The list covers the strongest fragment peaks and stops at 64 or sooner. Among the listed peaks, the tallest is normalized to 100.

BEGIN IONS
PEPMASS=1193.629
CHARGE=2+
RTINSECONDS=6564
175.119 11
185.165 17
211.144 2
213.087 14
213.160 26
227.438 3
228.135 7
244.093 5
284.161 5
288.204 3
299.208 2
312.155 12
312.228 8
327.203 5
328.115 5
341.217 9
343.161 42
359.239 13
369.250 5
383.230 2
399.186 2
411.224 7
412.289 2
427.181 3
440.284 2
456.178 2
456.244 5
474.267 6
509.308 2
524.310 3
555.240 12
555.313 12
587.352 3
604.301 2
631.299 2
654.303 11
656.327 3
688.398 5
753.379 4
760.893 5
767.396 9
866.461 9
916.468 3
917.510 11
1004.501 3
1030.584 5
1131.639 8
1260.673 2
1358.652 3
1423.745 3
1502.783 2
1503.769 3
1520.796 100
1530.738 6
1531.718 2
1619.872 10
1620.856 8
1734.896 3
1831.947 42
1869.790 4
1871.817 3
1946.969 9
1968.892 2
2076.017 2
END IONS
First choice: VIVGADPDVPYETLTQTLDAIR (0.99)
Molecular formula: C106H172N26O36
Theoretical neutral mass: 2385.2428 Da
Intensity explained: 81%
Observed mass: 2385.243 Da
Stretches of unproven order: V1-I2, T15-Q16
Peak identities: 1520.796 (y13); 343.161 (VGAD internal); 1831.947 (y16); 213.160 (b2); 185.165 (a2); 213.087 (DP internal); 359.239 (y3); 312.155 (PDV internal); 555.313 (b6); 917.510 (y8); 175.119 (y1); 1619.872 (y14); 1946.969 (y17); 341.217 (IVGA internal); 866.461 (b9); 767.396 (b8); 312.228 (b3); 1131.639 (y10); 228.135 (VGA internal); 474.267 (y4); 760.893 (y13²⁺); 328.115 (DPD internal); 688.398 (y6); 244.093 (GAD internal); 1030.584 (y9); 369.250 (b4); 288.204 (y2); 587.352 (y5); 1734.896 (y15); 1503.769 (y13-NH3); 916.468 (y16²⁺); 427.181 (DPDV internal); 1423.745 (y12); 1260.673 (y11); 412.289 (a5); 1502.783 (y13-H2O); 604.301 (PYETL internal); 440.284 (b5)

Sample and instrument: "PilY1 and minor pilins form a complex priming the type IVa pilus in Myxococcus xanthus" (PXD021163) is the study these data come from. Sample: Myxococcus xanthus DK 1622. Conditions of this sample: strain: DK1622 derivative. The digesting enzyme was trypsin. Instrument: Q Exactive.